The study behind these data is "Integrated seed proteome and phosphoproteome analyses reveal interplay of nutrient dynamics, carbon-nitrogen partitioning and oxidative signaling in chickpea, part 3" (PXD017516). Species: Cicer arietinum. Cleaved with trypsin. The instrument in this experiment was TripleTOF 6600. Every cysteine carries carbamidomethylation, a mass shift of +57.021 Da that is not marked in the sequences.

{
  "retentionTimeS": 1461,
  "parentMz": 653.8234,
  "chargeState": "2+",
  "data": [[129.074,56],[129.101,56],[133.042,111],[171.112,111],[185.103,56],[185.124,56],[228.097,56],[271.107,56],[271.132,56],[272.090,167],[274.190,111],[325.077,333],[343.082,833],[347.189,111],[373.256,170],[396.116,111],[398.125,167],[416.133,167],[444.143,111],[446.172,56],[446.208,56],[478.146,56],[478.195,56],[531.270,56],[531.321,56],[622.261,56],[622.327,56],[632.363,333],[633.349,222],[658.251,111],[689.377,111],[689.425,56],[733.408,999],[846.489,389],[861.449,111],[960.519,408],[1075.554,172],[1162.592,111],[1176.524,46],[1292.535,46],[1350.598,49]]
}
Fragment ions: 133.042 (imm. C(cam)) | 274.190 (y2) | 373.256 (y3) | 444.143 (b5-17) | 632.363 (y5) | 733.408 (y6) | 846.489 (y7) | 960.519 (y8) | 1075.554 (y9) | 1162.592 (y10)
Candidate peptides:
* GSSDNITCVVVR | 99%
Chemical formula: C52H91N17O20S; Theoretical neutral mass: 1305.6347 Da; Precursor mass error: -1.9 ppm; Bonds covered: 8 of 11; Protein: protein-serine/threonine phosphatase (LOC101499369, A0A1S2Y0E0); Order taken from the database: G1-S2, C8-V9, V11-R12